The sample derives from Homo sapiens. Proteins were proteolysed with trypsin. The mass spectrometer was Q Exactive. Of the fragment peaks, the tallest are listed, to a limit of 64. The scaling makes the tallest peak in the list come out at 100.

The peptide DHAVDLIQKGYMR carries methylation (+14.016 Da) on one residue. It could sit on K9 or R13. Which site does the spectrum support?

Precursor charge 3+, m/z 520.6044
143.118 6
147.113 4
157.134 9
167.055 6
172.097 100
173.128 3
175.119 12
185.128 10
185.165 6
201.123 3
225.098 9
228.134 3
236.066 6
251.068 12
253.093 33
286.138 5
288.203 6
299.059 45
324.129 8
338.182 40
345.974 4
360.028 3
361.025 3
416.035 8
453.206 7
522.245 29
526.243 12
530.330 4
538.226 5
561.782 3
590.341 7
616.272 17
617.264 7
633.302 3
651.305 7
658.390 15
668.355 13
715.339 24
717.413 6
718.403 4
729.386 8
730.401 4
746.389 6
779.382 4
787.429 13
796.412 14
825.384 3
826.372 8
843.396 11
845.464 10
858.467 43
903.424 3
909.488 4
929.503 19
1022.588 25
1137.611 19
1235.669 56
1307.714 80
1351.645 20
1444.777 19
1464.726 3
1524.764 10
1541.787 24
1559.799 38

DHAVDLIQK[+14.0157]GYMR, with K9 as the site. Take y1 at 175.119 and y4 at 526.243: this evidence fits K9 and not R13.

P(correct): 90%
Explained peaks: y1 = 175.12 | y4 = 526.24 | y5 = 668.36 | y6 = 796.41 | y7 = 909.49 | y8 = 1022.59 | y9 = 1137.61 | y11 = 1307.71 | y12 = 1444.78 | b2 = 253.09 | b3 = 324.13 | b5 = 538.23 | b6 = 651.31 | y6-NH3 = 779.38 | b6-H2O = 633.30 | b7-H2O = 746.39 | a2 = 225.10 | precursor = 1559.80 | AVD internal = 286.14